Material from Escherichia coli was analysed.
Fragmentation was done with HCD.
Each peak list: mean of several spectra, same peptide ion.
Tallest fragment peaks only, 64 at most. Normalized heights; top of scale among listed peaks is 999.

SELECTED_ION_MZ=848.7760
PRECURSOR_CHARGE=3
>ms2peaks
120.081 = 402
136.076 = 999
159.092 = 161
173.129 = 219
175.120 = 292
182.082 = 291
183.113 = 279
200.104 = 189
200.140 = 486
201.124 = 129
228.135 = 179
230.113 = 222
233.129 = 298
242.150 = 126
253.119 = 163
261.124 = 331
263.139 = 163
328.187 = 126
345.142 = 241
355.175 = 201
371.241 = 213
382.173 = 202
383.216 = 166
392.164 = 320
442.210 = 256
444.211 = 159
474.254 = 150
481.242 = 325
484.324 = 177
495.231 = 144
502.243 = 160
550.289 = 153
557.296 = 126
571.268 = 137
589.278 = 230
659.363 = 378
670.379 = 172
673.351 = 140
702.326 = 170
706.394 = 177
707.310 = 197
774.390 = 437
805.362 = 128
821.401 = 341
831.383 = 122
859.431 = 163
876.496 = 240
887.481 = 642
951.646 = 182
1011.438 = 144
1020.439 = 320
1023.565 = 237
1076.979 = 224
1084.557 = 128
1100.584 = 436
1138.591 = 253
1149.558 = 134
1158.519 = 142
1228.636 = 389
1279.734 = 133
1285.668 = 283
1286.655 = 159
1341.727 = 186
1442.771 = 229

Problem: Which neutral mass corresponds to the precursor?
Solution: Using (m/z − 1.00728) × 3, the mass is 2543.306 Da.

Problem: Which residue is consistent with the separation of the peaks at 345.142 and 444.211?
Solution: Gap: 99.069 | Match: valine (V) | Residue mass: 99.068

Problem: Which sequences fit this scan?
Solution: TQDVLLVAQYQFDFGLRPSIAY 99%

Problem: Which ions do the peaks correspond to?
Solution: 120.08 is Imm-F | 136.08 is Imm-Y | 182.08 is y1 | 230.11 is b2 | 253.12 is y2 | 328.19 is internal-DVL | 345.14 is b3 | 444.21 is b4 | 550.29 is y5 | 557.30 is b5 | 670.38 is b6 | 706.39 is y6 | 876.50 is y8 | 1023.57 is y9 | 1138.59 is y10 | 1285.67 is y11 | 1286.66 is y11 M+1